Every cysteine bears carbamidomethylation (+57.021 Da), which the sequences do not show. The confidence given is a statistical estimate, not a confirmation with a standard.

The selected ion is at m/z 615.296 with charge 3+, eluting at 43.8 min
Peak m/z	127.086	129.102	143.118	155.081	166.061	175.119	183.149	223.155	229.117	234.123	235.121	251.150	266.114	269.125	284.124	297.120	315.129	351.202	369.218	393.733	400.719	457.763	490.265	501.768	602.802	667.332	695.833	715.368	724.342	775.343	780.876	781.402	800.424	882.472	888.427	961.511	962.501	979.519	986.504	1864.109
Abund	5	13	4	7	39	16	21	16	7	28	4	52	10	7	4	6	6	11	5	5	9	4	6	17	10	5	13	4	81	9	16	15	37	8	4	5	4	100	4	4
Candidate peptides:
1. EGPIGGESDSEEVRNIR (0.99)
Mods: none
Molecular formula: C74H122N24O31
Matched intensity: 28%
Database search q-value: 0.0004
Precursor neutral mass: 1842.866 Da
Peaks accounted for:
175.119 → y1
393.733 → y6++
501.768 → y8++
602.802 → y10++
695.833 → y12++
724.342 → y13++
780.876 → y14++
284.124 → b3
266.114 → b3-H2O

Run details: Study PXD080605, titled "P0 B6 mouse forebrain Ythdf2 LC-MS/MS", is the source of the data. The sample was obtained from Mus musculus. Sample conditions: strain: C57BL/6; material: forebrain; time: postnatal day 0; genotype: Mettl14 conditional knockout (Nestin-Cre); treatment: Ythdf2 antibody pull-down; extract: co-immunoprecipitation, in-gel digest. The protein sample was treated with trypsin for digestion. Fragment spectra were generated by HCD and measured on Q Exactive Plus.